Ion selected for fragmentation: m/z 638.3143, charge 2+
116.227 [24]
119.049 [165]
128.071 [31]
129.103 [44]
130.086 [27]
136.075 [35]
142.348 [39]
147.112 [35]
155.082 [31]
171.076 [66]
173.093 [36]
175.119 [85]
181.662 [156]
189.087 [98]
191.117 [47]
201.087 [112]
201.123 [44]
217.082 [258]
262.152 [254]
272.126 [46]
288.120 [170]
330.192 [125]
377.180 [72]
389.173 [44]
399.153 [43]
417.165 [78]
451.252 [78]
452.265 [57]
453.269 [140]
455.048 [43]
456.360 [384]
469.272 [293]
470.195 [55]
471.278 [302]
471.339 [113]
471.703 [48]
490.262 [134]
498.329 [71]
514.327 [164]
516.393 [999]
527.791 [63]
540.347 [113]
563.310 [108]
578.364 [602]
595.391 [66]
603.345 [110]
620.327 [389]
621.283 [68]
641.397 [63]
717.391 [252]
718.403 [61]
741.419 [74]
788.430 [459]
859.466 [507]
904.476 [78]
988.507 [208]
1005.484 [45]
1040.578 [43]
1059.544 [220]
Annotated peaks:
* 175.119 = y1
* 189.087 = a2
* 217.082 = b2
* 262.152 = y2
* 272.126 = internal-AEA
* 288.120 = b3
* 377.180 = y3
* 399.153 = b4-H2O
* 417.165 = b4
* 490.262 = y4
* 603.345 = y5
* 717.391 = y6
* 788.430 = y7
* 859.466 = y8
* 988.507 = y9
* 1059.544 = y10
Sequences that fit:
* TDAEAANLIDSR	0.99
Theoretical neutral mass: 1274.6103 Da
Intensity explained: 35%
Cleavages seen: 10 of 11
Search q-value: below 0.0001
Protein match: Putative isocitrate lyase subunit A (aceAa, O07718)
Location: 253-264
Species: Mycobacterium tuberculosis
Residues the ladder does not order: T1-D2

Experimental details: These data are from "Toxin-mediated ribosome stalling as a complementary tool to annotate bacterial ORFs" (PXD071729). The biological source of the sample is Mycobacterium tuberculosis H37Rv. Protein digestion was performed with trypsin. What were the spectra measured on? Orbitrap Eclipse.